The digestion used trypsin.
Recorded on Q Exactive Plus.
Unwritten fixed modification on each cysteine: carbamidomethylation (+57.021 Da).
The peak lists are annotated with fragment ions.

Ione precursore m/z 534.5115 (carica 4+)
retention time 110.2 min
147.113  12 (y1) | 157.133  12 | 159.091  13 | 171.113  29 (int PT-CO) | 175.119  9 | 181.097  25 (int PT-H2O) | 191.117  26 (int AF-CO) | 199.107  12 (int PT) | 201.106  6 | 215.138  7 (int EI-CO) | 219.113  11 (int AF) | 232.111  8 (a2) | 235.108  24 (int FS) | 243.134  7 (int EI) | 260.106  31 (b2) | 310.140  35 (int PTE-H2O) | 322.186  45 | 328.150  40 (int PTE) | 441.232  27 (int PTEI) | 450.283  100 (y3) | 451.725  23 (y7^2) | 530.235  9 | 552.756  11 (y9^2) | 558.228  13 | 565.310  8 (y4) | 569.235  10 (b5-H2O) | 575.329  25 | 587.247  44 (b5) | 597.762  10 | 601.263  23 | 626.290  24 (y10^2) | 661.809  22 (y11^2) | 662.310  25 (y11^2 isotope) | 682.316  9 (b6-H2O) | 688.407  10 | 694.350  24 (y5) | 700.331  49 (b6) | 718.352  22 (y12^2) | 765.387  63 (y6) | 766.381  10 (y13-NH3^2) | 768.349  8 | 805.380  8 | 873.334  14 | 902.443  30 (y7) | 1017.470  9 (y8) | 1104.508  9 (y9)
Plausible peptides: {"VCPTEIIAFSDHAEDFRK": "99%"}
Mods: only the fixed ones | Error: +0.7 ppm | Peptide ends: one end was not made by the enzyme